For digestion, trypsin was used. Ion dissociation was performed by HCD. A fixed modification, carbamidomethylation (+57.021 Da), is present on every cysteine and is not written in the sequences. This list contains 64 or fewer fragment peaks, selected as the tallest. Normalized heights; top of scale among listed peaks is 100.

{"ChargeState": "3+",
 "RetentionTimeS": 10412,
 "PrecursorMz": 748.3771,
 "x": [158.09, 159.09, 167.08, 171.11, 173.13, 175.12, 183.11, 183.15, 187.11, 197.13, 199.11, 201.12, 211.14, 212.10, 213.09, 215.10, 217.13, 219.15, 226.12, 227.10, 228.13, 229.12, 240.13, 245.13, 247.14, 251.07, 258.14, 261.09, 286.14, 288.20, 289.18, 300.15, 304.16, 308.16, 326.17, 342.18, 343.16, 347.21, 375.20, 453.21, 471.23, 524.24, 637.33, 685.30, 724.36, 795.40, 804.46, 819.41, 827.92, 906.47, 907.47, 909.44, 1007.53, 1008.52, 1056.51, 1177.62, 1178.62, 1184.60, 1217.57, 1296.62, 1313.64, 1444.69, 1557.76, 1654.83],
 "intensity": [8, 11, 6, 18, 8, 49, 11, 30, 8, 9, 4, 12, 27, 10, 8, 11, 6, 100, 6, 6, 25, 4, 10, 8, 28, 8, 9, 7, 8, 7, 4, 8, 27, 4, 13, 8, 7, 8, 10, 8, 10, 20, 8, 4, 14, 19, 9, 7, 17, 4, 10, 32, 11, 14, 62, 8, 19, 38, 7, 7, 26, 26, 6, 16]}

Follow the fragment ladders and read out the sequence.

With a charge of 3+, the precursor at m/z 748.3771 amounts to 2242.109 Da as a neutral molecule.

Series: y; read from: C-terminus; start: water plus a proton (19.018):
y1 175.12: +156.10 = R
y3 453.21: +278.09 = a gap, perhaps D + Y, or F + M, or M + M(+15.99)
y4 524.24: +71.03 = A
y5 637.33: +113.09 = L/I
y6 724.36: +87.03 = S
y7 795.40: +71.04 = A
y8 909.44: +114.04 = N
y9 1056.51: +147.07 = F
y10 1184.60: +128.09 = K
y11 1313.64: +129.04 = E
y12 1444.69: +131.05 = M
y13 1557.76: +113.07 = L/I
y14 1654.83: +97.07 = P
Subtracting the last y ion from MH+: 588.29 = an unassigned stretch

b ions in order from the N-terminus, measured from a proton (1.007):
b2 247.14: +246.13 = a gap, perhaps F + V
b3 304.16: +57.02 = G
b4 375.20: +71.04 = A

b 375.20 plus y 1654.83 differs from the neutral mass plus two protons by 214.09 = a gap, perhaps D + V

Partial sequence: <gap 246.13>GA<gap 214.09>PLMEKFNASLA<gap 278.09>R. L is written for L/I.

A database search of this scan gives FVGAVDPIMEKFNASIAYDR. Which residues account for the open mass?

246.13 = FV (calculated 246.137)
214.09 = VD (calculated 214.095)
278.09 = YD (calculated 278.090)
The whole peptide comes to 2242.109 Da, against 2242.109 measured.

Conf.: 0.99
Fragment assignments: 219.15 -> a2+, 1056.51 -> y9+, 175.12 -> y1+, 1184.60 -> y10+, 909.44 -> y8+, 183.15 -> int. PI-CO, 247.14 -> b2+, 304.16 -> b3+, 211.14 -> int. PI, 1444.69 -> y12+, 1313.64 -> y11+, 228.13 -> int. VGA, 524.24 -> y4+, 795.40 -> y7+, 171.11 -> int. AV, 827.92 -> y14++, 1654.83 -> y14+, 724.36 -> y6+, 326.17 -> int. DPI, 201.12 -> int. SI, 215.10 -> int. VD, 183.11 -> int. SI-H2O, 240.13 -> int. EK-H2O, 471.23 -> int. PIME, 375.20 -> b4+, 258.14 -> int. EK, 286.14 -> int. AVD, 637.33 -> y5+, 453.21 -> y3+, 173.13 -> int. SI-CO, 187.11 -> int. VD-CO, 347.21 -> a4+, 342.18 -> int. PIM, 158.09 -> y1-NH3+, 213.09 -> int. DP, 245.13 -> int. IM, 1296.62 -> y11-NH3+, 819.41 -> y14-NH3++, 343.16 -> int. GAVD, 261.09 -> int. ME, 217.13 -> int. IM-CO, 1557.76 -> y13+